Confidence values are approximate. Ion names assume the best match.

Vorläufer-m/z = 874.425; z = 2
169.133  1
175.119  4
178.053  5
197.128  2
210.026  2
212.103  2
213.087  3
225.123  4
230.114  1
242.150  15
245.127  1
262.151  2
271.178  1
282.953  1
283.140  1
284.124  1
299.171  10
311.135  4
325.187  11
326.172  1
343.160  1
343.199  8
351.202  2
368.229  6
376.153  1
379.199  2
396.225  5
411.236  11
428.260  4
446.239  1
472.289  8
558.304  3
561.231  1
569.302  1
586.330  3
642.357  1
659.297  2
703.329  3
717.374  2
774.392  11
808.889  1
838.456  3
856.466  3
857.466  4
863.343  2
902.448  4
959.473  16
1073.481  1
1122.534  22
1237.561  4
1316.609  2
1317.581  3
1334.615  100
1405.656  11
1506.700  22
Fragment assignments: y1 175.119; y2 262.151; y4 472.289; y5 586.330; y6 717.374; y7 774.392; y8 902.448; y9 959.473; y10 1122.534; y11 1237.561; y12 1334.615; y13 1405.656; y13++ 703.329; y14 1506.700; b2 242.150; b3 343.199; y2-NH3 245.127; y5-NH3 569.302; y12-H2O 1316.609; y12-NH3 1317.581; y12-NH3++ 659.297; b2-NH3 225.123; b3-H2O 325.187; b3-NH3 326.172; b4-H2O 396.225; int NP 212.103; int PD 213.087; int QT 230.114; int APD 284.124; int PDY 376.153; int PDYGQ 561.231
Possible identities: {"LQTAPDYGQGMNPISR": 0.99}
Modifications: none | Molecular formula: C74H118N22O25S | Matched intensity: 79% | Bond coverage: 13 of 15 | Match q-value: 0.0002 | Protein: Double-stranded RNA-binding protein Staufen homolog 1 (Stau1, Q3UKX3) | Species: Mus musculus

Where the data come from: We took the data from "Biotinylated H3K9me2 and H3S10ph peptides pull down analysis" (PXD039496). The specimen is from Mus musculus. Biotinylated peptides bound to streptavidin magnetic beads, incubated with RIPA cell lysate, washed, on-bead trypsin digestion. The sample: strain: EGFP-SSC cell line; material: spermatogonial stem cell lysate; treatment: H3K9me2 peptide bait; time: 48 h differentiation co-culture; extract: biotin-streptavidin peptide pull-down, on-bead digest. Proteins were proteolysed with trypsin. Data were collected on Orbitrap Fusion Lumos. Where isotope peaks gave a fragment's charge, it was converted to its singly charged m/z.